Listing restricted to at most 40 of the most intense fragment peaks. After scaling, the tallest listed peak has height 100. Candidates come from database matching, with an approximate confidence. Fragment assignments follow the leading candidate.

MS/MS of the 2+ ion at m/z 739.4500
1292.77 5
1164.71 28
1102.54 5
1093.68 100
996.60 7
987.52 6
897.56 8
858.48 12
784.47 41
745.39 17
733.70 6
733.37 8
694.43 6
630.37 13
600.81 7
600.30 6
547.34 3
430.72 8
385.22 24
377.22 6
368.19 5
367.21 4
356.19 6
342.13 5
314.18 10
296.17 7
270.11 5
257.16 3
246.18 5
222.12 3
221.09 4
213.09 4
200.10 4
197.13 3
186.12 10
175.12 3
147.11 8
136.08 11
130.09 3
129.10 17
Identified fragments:
175.12 → y1+
186.12 → b2+
197.13 → internal PV
200.10 → internal QA
257.16 → internal KQ
296.17 → b3-H2O+
314.18 → b3+
367.21 → b4-H2O+
368.19 → b4-NH3+
385.22 → b4+
547.34 → y10++
694.43 → b7+
784.47 → y7+
897.56 → y8+
1093.68 → y10+
1164.71 → y11+
1292.77 → y12+
Putative peptide: GKQAPVIPLITGQR, 0.99
Modified residues: none; Monoisotopic mass: 1476.8776 Da; Error: +5.3 ppm; Matched intensity: 61%; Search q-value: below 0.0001; Source protein: A-type ATP synthase subunit A (atpA, Q6LYE7); Species: Methanococcus maripaludis; Neutral mass: 1476.885 Da; Order not fixed by the main ion series: G1-K2, P5-V6, P8-Q13
Likely also present: YGGPDEIDGPVMVK, charge 2, m/z 738.86; its peaks: y1+ 147.11, b2+ 221.09, y2+ 246.18, y3+ 377.22, y6+ 630.37, y7+ 745.39, y8+ 858.48, y9+ 987.52, y10+ 1102.54

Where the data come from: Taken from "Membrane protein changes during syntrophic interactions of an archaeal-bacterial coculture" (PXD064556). Species in the dataset: Nitratidesulfovibrio vulgaris str. Hildenborough and Methanococcus maripaludis S2. Recorded for this sample: treatment: monoculture; material: whole cells; medium: CCMA medium, anaerobic, 37 °C; time: stationary phase. Peptides were produced with trypsin as the protease. Instrument: Orbitrap Exploris 480 (fragmentation by HCD).